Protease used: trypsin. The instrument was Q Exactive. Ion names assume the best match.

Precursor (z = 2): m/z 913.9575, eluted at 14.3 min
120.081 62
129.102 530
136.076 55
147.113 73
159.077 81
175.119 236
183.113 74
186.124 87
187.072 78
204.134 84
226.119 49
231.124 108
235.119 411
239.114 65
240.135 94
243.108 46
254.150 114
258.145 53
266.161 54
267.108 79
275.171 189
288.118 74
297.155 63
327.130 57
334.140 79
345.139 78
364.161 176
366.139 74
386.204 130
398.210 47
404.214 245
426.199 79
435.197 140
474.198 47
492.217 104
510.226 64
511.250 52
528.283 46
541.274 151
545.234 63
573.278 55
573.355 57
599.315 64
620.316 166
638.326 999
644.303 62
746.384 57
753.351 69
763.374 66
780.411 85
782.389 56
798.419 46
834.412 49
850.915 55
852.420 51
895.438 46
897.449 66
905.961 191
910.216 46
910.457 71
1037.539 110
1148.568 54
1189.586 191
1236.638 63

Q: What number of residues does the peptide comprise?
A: Its length is 18 residues.

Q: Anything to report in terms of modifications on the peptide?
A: No modifications to list.

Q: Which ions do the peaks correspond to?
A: imm. F 120.081; a2 129.102; y1 147.113; internal-GT 159.077; y2-18 186.124; internal-GE 187.072; y2 204.134; internal-PH 235.119; internal-HE-28 239.114; b3-18 240.135; b3 258.145; internal-HE 267.108; y3 275.171; internal-TGE 288.118; b4-18 297.155; internal-GEF 334.140; internal-GTGE 345.139; internal-PHE 364.161; y4-18 386.204; y4 404.214; b5-18 426.199; internal-PHEA 435.197; internal-PHEAG 492.217; y5 541.274; y6-18 620.316; y6 638.326; b7-18 644.303; y7 753.351; y8-18 834.412; y8 852.420; y10 1037.539; y11-17 1148.568; b12 1189.586; y12 1236.638

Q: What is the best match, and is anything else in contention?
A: VGTGEFAQGKVDPHEAGK
Conf.: almost certain
Alternatives: -

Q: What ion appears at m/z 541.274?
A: The signal at m/z 541.274 is annotated y5: the last 5 residues (HEAGK), charge 1+.

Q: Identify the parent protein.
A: Uncharacterized protein (CC77DRAFT_1014941, A0A177D0R7, Alternaria alternata), residues 41 to 58; number of other genes with the same peptide: 1.

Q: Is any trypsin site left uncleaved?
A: 1 (after K10).